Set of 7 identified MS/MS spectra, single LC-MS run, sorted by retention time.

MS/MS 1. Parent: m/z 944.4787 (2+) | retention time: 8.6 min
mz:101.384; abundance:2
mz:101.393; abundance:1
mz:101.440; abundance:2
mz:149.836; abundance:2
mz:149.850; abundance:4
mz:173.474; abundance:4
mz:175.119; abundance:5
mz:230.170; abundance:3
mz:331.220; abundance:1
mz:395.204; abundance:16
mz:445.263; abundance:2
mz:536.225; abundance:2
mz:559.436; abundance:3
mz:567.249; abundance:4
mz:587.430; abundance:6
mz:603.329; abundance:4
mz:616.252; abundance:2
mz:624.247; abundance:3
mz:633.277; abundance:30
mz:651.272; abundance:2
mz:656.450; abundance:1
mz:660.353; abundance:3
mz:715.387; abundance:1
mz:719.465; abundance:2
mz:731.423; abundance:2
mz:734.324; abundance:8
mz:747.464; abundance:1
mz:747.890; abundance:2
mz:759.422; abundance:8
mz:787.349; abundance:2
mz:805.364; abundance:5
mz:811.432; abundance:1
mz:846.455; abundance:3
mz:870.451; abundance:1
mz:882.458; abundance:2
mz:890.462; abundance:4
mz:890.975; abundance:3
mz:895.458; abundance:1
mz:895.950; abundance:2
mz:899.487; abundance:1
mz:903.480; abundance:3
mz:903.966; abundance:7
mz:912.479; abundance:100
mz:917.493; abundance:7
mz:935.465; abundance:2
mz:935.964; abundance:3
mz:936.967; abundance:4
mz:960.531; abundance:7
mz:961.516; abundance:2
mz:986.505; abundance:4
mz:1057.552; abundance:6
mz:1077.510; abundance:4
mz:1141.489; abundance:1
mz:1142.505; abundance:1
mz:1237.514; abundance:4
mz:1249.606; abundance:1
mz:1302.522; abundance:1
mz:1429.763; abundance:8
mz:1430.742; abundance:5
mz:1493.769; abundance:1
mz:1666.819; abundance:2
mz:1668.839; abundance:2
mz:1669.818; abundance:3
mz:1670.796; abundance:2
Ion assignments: 912.479 [precursor-CH4SO 2+]; 395.204 [y3]; 1429.763 [b10-CH4SO]; 587.430 [b1]; 175.119 [y1]; 935.964 [precursor-NH3 2+]; 230.170 [cleaved tag]; 559.436 [a1]; 719.465 [a2]; 651.272 [y12 2+]; 935.465 [precursor-H2O 2+]; 747.464 [b2]; 1493.769 [b10]; 1141.489 [y11]
Putative peptide: (+229.16)-K(+229.16)C(+57.02)PGGTATM(+15.99)DGYR
Match confidence: probable, 90%
Mass error: +2.3 ppm | Residues whose order the peaks leave open: P3-D10, G11-Y12

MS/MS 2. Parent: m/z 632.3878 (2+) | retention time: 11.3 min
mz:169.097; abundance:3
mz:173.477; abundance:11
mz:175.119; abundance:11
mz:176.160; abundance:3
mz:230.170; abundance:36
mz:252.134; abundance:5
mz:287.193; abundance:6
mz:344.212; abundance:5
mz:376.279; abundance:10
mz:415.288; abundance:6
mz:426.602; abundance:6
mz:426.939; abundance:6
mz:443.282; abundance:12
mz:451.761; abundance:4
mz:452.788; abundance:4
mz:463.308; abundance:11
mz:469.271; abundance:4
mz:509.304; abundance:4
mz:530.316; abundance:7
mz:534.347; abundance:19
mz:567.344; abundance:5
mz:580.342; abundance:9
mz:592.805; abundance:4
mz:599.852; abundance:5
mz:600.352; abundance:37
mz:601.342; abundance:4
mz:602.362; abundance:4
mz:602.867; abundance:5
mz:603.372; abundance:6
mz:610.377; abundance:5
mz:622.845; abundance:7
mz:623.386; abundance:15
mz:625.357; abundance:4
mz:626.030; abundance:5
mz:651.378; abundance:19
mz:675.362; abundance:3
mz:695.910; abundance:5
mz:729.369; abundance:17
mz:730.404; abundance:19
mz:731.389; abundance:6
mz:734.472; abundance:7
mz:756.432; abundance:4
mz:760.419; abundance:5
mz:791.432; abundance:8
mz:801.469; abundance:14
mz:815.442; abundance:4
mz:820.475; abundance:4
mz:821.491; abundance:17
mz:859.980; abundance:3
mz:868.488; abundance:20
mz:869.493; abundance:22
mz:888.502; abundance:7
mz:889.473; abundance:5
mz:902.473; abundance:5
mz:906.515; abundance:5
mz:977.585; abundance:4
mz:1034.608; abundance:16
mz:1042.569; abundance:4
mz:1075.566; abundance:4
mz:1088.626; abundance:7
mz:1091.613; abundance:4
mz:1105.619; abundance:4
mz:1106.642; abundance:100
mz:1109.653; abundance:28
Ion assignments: 230.170 [cleaved tag]; 534.347 [y3]; 821.491 [y6]; 623.386 [precursor-H2O 2+]; 801.469 [b7]; 443.282 [b3]; 463.308 [y2]; 376.279 [y1]; 530.316 [b4]; 734.472 [y5]; 888.502 [b8]; 287.193 [b1]; 415.288 [a3]; 344.212 [b2]; 977.585 [y8]
Putative peptide: (+229.16)-GGVSTVASK(+229.16)
Match confidence: confident, 99%
Mass error: +0.8 ppm | Taxon: Chlamydomonas reinhardtii | Residues whose order the peaks leave open: T5-V6

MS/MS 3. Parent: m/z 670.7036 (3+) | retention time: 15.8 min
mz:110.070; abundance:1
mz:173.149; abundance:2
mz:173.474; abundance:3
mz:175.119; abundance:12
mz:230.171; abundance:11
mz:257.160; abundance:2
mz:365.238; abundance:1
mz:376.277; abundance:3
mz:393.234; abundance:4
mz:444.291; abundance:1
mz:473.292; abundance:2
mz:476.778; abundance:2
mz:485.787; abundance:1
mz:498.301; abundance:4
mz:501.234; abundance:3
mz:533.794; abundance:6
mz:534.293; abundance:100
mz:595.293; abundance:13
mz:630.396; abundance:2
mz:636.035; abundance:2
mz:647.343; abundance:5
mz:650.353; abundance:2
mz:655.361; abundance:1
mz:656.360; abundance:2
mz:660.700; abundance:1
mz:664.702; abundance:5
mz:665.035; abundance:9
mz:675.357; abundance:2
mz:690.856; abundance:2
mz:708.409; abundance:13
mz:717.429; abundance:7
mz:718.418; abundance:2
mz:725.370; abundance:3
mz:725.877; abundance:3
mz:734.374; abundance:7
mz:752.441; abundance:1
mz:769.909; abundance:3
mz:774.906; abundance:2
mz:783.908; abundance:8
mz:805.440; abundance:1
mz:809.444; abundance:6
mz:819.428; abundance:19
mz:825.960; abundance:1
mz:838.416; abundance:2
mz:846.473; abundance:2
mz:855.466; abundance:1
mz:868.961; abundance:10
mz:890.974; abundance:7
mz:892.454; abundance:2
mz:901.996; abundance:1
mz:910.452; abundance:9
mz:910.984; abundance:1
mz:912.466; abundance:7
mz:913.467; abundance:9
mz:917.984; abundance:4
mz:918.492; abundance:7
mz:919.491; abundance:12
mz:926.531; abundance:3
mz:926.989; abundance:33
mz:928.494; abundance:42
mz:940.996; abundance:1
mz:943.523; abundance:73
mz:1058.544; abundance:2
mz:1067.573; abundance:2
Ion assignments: 534.293 [b5 2+]; 943.523 [y9]; 819.428 [b11 2+]; 708.409 [y11 2+]; 595.293 [b3]; 175.119 [y1]; 230.171 [cleaved tag]; 868.961 [b12 2+]; 665.035 [precursor-NH3 3+]; 783.908 [b10 2+]; 734.374 [b9 2+]; 717.429 [y7]; 918.492 [b13 2+]; 809.444 [y13 2+]; 647.343 [b7 2+]; 664.702 [precursor-H2O 3+]; 393.234 [b1]; 725.877 [b9-H2O 2+ isotope]; 725.370 [b9-H2O 2+]; 473.292 [DK(+229.16) internal]; 630.396 [y6]; 690.856 [b8 2+]; 1058.544 [y10]; 1067.573 [b5]; 257.160 [y2-NH3]; 476.778 [b4 2+]; 774.906 [b10-H2O 2+]; 675.357 [SDK(+229.16)D internal]; 846.473 [y8]; 365.238 [a1]; 444.291 [y4]
Putative peptide: (+229.16)-YSDK(+229.16)DPESSVAVVR
Match confidence: confident, 99%
Mass error: +2.7 ppm | Taxon: Chlamydomonas reinhardtii | Residues whose order the peaks leave open: S2-D3

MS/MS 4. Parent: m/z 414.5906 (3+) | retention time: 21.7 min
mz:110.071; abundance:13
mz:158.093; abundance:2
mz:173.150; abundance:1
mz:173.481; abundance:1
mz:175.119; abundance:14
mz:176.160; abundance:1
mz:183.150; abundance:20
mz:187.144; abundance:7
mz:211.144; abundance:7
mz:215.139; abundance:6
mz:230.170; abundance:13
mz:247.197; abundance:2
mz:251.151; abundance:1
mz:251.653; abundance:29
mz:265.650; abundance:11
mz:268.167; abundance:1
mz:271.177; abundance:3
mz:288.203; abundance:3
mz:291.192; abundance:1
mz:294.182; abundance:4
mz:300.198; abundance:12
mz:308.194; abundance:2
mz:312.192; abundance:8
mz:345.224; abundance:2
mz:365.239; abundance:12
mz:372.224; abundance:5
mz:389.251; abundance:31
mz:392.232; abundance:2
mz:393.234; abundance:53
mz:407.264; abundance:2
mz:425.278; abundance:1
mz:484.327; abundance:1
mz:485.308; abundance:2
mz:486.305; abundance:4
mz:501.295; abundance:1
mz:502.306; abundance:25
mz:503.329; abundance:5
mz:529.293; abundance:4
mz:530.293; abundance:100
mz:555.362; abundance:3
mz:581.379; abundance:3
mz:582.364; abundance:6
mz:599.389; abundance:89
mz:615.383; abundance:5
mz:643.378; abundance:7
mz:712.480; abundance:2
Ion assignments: 530.293 [b2]; 599.389 [y5]; 393.234 [b1]; 389.251 [y3]; 183.150 [IP-CO internal]; 175.119 [y1]; 230.170 [cleaved tag]; 110.071 [imm(H)]; 365.239 [a1]; 300.198 [y5 2+]; 265.650 [b2 2+]; 312.192 [PIT internal]; 643.378 [b3]; 211.144 [IP internal]; 187.144 [IT-CO internal]; 582.364 [y5-NH3]; 215.139 [IT internal]; 372.224 [y3-NH3]; 615.383 [a3]; 294.182 [PIT-H2O internal]; 288.203 [y2]; 271.177 [y2-NH3]; 581.379 [y5-H2O]; 158.093 [y1-NH3]; 485.308 [y4-NH3]; 712.480 [y6]; 425.278 [IPIT internal]; 484.327 [y4-H2O]; 291.192 [y5-H2O 2+]; 251.151 [HI internal]
Putative peptide: (+229.16)-YHIPITIR
Match confidence: confident, 99%
Mass error: +0.4 ppm | Taxon: Chlamydomonas reinhardtii | Residues whose order the peaks leave open: P4-I5

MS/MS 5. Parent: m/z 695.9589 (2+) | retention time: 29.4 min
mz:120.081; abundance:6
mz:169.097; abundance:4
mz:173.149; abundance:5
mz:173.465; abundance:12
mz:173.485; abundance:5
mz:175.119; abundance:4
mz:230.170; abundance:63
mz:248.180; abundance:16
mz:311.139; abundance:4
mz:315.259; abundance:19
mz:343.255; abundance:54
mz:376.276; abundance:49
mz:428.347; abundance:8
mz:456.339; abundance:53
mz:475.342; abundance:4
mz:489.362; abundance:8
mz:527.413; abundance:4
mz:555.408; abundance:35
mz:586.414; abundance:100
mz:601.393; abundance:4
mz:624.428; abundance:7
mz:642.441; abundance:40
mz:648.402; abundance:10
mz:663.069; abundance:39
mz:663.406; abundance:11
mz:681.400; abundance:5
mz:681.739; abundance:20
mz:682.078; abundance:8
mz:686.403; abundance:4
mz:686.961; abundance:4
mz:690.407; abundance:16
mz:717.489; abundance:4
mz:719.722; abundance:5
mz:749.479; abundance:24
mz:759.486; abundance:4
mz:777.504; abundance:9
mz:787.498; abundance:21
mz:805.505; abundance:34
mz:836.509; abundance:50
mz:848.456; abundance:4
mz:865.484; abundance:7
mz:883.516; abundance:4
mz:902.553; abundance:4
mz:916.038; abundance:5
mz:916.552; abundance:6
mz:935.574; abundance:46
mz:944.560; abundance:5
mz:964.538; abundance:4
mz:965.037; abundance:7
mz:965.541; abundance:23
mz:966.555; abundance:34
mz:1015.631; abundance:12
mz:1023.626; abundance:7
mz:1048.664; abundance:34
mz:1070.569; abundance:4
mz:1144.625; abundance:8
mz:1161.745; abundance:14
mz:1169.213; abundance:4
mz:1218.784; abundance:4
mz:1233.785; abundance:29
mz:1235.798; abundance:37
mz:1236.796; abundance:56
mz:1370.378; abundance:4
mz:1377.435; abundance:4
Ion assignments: 586.414 [y3]; 230.170 [cleaved tag]; 343.255 [b1]; 456.339 [b2]; 836.509 [y5]; 376.276 [y1]; 935.574 [y6]; 642.441 [b4]; 555.408 [b3]; 805.505 [b5]; 1048.664 [y7]; 749.479 [y4]; 787.498 [b5-H2O]; 315.259 [a1]; 777.504 [a5]; 428.347 [a2]; 489.362 [y2]; 624.428 [b4-H2O]; 527.413 [a3]; 902.553 [b6]
Putative peptide: (+229.16)-LIVSYPIK(+229.16)
Match confidence: confident, 99%
Mass error: +2.2 ppm | Residues whose order the peaks leave open: none

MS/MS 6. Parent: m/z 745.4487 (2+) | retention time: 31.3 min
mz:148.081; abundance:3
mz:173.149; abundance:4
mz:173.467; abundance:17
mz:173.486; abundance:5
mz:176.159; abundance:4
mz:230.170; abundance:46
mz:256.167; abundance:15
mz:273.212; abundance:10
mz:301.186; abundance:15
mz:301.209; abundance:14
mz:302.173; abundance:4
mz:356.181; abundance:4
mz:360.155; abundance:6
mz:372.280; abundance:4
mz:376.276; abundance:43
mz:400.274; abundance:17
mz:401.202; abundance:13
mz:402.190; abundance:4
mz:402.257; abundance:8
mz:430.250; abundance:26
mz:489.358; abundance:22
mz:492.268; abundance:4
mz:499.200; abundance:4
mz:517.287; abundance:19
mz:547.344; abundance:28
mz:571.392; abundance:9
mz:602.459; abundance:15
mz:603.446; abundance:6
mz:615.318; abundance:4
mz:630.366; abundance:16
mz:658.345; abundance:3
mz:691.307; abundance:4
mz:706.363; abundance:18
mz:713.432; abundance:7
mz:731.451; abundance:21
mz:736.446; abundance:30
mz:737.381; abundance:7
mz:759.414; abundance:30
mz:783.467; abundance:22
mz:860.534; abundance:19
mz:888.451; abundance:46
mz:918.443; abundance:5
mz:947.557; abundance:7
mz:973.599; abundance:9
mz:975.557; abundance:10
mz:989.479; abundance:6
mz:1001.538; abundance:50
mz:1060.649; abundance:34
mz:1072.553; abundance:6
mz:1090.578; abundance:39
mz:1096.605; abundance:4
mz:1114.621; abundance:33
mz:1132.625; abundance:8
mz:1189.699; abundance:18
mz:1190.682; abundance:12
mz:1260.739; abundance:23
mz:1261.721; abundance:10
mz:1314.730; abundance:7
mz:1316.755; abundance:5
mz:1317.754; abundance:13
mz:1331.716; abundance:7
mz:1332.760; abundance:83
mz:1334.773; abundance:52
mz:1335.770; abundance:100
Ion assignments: 1001.538 [b7]; 230.170 [cleaved tag]; 888.451 [b6]; 376.276 [y1]; 1060.649 [y7]; 1114.621 [b8]; 736.446 [precursor-H2O 2+]; 759.414 [b5]; 430.250 [b2]; 489.358 [y2]; 517.287 [b3]; 860.534 [y5]; 1189.699 [y8]; 630.366 [b4]; 301.209 [b1]; 273.212 [a1]; 973.599 [y6]; 402.257 [a2]; 1096.605 [b8-H2O]
Putative peptide: (+229.16)-AESLEELLK(+229.16)
Match confidence: confident, 99%
Mass error: +1.6 ppm | Taxon: Chlamydomonas reinhardtii | Residues whose order the peaks leave open: none

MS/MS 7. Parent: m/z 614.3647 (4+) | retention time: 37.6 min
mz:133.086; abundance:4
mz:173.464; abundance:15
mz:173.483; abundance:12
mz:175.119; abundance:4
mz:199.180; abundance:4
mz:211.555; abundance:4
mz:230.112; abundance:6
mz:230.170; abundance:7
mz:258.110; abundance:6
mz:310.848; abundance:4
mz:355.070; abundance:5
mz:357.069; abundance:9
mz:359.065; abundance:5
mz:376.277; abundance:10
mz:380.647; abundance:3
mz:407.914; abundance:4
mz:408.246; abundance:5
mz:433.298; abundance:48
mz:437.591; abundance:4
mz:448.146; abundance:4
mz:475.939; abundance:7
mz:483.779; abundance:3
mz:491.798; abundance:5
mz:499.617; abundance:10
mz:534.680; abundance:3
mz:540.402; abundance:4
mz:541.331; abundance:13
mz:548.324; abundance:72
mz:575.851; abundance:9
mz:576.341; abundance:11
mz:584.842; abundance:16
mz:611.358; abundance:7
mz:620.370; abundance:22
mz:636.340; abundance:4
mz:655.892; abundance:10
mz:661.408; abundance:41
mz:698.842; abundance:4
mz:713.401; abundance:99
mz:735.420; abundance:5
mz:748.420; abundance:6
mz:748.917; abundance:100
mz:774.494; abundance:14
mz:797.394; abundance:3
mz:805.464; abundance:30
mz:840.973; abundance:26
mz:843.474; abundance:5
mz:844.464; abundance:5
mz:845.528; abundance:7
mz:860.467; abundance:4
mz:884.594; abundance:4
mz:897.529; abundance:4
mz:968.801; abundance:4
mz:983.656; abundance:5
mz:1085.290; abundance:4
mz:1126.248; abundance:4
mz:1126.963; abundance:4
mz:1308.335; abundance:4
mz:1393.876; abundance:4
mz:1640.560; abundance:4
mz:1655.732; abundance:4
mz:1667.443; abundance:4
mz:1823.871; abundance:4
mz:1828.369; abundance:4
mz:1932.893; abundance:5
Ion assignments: 748.917 [b13 2+]; 713.401 [b12 2+]; 548.324 [y3]; 433.298 [y2]; 661.408 [y4]; 805.464 [b14 2+]; 840.973 [b15 2+]; 620.370 [b10 2+]; 584.842 [b9 2+]; 774.494 [y5]; 541.331 [b8 2+]; 576.341 [b9-NH3 2+]; 376.277 [y1]; 655.892 [b11 2+]; 575.851 [b9-H2O 2+]; 230.170 [cleaved tag]; 845.528 [y6]; 611.358 [b10-H2O 2+]; 258.110 [AAD internal]; 230.112 [SAA internal]; 491.798 [b7 2+]; 897.529 [b16 2+]
Putative peptide: (+229.16)-RAPDVLTVSAADALALLDGK(+229.16)
Match confidence: confident, 99%
Mass error: +1.5 ppm | Taxon: Chlamydomonas reinhardtii | Residues whose order the peaks leave open: R1-T7

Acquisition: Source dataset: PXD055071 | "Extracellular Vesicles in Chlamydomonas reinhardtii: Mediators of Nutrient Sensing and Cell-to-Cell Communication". This one is from Chlamydomonas reinhardtii. Sample details: material: extracellular vesicles from culture medium. The peptides result from digestion with trypsin. Mass spectrometer Orbitrap Fusion, fragmentation HCD.